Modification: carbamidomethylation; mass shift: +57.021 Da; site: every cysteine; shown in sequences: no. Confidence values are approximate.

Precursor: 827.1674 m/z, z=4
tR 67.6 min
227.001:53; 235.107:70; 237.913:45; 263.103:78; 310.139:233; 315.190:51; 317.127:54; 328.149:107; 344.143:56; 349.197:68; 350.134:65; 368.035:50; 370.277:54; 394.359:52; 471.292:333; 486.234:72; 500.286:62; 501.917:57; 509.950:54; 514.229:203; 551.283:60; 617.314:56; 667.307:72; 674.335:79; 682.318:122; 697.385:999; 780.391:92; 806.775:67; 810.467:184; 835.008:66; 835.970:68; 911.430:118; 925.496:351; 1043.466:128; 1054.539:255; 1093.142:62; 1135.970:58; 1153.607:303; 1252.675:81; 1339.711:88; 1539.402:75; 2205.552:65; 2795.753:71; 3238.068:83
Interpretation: FDSFAVIMLCVGIPTEWSVVEDLPEGPAVK, 0.90
Formula: C152H233N33O45S2; Calculated mass: 3304.6400 Da; Bonds covered: 13 of 29; Neutral mass: 3304.640 Da; Order taken from the database: F1-D2, F4-V6, L9-W17, P24-E25, G26-K30
Matched peaks:
ion	m/z
a2	235.11
b2	263.10
PTE-H2O internal	310.14
CVG internal	317.13
PTE internal	328.15
VED internal	344.14
y7^2+	349.20
b3	350.13
y5	471.29
PTEW internal	514.23
PEGPAV internal	551.28
b6	667.31
y7	697.39
b7	780.39
y8	810.47
b8	911.43
y9	925.50
y10	1054.54
y11	1153.61
y12	1252.68
y13	1339.71

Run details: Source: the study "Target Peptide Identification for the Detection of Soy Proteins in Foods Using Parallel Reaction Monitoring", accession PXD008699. Sampled organism(s): Glycine max. Conditions of this sample: material: seed (soy ingredient); extract: Tris-HCl urea DTT PVPP buffer, tryptic digest. The digesting enzyme was trypsin. Spectra were acquired by HCD fragmentation; the instrument was Q Exactive.